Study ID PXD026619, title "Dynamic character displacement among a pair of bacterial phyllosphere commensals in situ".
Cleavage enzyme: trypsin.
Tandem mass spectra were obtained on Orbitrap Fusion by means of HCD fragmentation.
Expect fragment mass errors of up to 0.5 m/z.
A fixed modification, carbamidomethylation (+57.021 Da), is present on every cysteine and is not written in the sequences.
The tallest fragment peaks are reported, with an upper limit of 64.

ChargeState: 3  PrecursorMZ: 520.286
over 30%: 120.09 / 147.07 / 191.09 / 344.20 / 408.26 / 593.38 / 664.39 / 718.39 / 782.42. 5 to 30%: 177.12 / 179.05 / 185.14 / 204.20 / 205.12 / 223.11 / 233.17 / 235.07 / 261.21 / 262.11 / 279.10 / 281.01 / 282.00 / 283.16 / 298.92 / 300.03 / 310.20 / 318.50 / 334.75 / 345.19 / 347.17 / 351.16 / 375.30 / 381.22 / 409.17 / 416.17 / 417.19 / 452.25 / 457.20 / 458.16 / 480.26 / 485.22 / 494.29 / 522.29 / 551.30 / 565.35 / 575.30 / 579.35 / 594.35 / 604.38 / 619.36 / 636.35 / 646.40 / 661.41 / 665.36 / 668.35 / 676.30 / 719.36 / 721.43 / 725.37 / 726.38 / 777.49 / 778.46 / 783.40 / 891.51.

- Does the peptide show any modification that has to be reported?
  Yes. Modification entry: oxidation on M14.

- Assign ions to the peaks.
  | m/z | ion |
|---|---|
| 147.07 | y1 |
| 204.20 | y2 |
| 351.16 | y3 |
| 408.26 | y4 |
| 261.21 | y5++ |
| 668.35 | y6 |
| 334.75 | y6++ |
| 725.37 | y7 |
| 782.42 | y8 |
| 310.20 | b3 |
| 381.22 | b4 |
| 191.09 | b4++ |
| 480.26 | b5 |
| 593.38 | b6 |
| 664.39 | b7 |
| 777.49 | b8 |
| 891.51 | b10 |
| 575.30 | b6-H2O |
| 646.40 | b7-H2O |
| 452.25 | a5 |
| 565.35 | a6 |
| 636.35 | a7 |
| 120.09 | F immonium |
| 409.17 | y4 iso1 |
| 594.35 | b6 iso1 |
| 665.36 | b7 iso1 |
| 726.38 | y7 iso1 |
| 783.40 | y8 iso1 |

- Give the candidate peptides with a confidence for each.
  * ATHAVLALGGFLGM(ox)GK [99%]

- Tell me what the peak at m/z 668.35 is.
  m/z 668.35 is assigned as y6, that is, the last 6 residues (FLGMGK), charge 1+.

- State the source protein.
  PRC-barrel domain-containing protein (N4G62_16265, A0ABU5LUI0, Sphingomonas sanguinis), residues 45 to 60 (other genes whose proteins hold it: 1).

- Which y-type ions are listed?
  y1, y2, y3, y4, y5, y6, y7 and y8.

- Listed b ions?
  b3, b4, b5, b6, b7, b8 and b10.